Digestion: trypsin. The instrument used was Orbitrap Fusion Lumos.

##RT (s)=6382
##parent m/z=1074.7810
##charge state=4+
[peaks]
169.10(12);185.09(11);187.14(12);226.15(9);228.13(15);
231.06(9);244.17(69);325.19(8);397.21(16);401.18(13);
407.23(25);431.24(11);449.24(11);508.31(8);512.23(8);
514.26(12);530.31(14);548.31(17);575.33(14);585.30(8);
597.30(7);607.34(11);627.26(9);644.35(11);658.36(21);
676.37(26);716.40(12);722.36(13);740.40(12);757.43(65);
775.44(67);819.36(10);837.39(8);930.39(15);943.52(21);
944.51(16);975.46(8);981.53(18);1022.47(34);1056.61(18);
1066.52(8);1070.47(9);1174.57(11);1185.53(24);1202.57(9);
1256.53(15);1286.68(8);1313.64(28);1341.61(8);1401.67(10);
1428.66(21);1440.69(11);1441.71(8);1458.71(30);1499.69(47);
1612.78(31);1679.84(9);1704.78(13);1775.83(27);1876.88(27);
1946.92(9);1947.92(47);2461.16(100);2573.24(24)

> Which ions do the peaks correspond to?
y2 +PK at 244.17 | y3 +Y at 407.23 | y5 +SL at 607.34 | y6 +D at 722.36 | y7 +D at 837.39 | y9 +GQ at 1022.47 | y10 +Y at 1185.53 | y11 +K at 1313.64 | y12 +D at 1428.66 | y13 +A at 1499.69 | y14 +L at 1612.78 | y15 +Y at 1775.83 | y16 +T at 1876.88 | y17 +A at 1947.92 | y19^2 +AI at 1066.52 | y22^2 +GSQ at 1202.57 | y23 +G at 2461.16 | y33^3 at 1174.57 | b2 +IN at 228.13 | b3 +P at 325.19 | b5 +LH at 575.33 | b6 +T at 676.37 | b7 +V at 775.44 | b9 +PA at 943.52 | b10 +I at 1056.61 | b12 +DD at 1286.68 | b13 +D at 1401.67 | b14 +G at 1458.71 | y2-H2O at 226.15 | b6-H2O at 658.36 | b7-H2O at 757.43 | b14-H2O at 1440.69 | b14-NH3 at 1441.71 | b16-H2O at 1704.78 | int. PA at 169.10 | int. DD at 231.06 | int. PAID at 397.21 | int. PLHT at 449.24 | int. PAIDD at 512.23 | int. PLHTV at 548.31 | int. PAIDDD at 627.26

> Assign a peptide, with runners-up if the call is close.
#1 INPLHTVPAIDDDGYTLGGSQAIATYLADKYGQDDSLYPK (confidence 99%)